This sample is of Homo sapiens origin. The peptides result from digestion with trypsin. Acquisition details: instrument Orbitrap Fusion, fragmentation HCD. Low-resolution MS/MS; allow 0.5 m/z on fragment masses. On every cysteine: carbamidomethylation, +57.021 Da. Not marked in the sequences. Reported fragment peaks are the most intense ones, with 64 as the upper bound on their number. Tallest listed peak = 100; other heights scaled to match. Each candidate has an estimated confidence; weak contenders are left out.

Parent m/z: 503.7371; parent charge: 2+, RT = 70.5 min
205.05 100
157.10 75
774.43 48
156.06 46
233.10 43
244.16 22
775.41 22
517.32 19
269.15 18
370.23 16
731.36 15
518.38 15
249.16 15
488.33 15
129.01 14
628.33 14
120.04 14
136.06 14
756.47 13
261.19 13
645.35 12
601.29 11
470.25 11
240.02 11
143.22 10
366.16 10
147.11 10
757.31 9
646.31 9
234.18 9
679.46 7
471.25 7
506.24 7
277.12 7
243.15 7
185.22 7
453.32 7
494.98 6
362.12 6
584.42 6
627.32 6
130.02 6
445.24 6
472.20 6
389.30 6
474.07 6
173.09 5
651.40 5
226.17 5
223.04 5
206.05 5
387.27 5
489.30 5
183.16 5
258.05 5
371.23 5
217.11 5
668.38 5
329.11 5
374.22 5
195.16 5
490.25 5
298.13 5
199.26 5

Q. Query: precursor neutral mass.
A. Subtract 1.00728 from the m/z and multiply the result by 2: 1005.460 Da.

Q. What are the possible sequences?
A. TMEQFTIH 99%

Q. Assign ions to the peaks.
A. 156.06: y(1), 269.15: y(2), 370.23: y(3), 517.32: y(4), 645.35: y(5), 774.43: y(6), 453.32: y(7)^2, 233.10: b(2), 362.12: b(3), 490.25: b(4), 627.32: y(5)-18, 628.33: y(5)-17, 205.05: a(2), 120.04: imm. F, 371.23: y(3)+i, 775.41: y(6)+i

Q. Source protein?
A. Inter-alpha-trypsin inhibitor heavy chain H1 (ITIH1, P19827), residues 142 to 149.

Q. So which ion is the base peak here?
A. The signal at m/z 205.05 corresponds to a(2), namely the first 2 residues (TM), charge 1+, minus CO.

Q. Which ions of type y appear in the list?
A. y1, y2, y3, y4, y5, y6 and y7.

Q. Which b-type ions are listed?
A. b2, b3 and b4.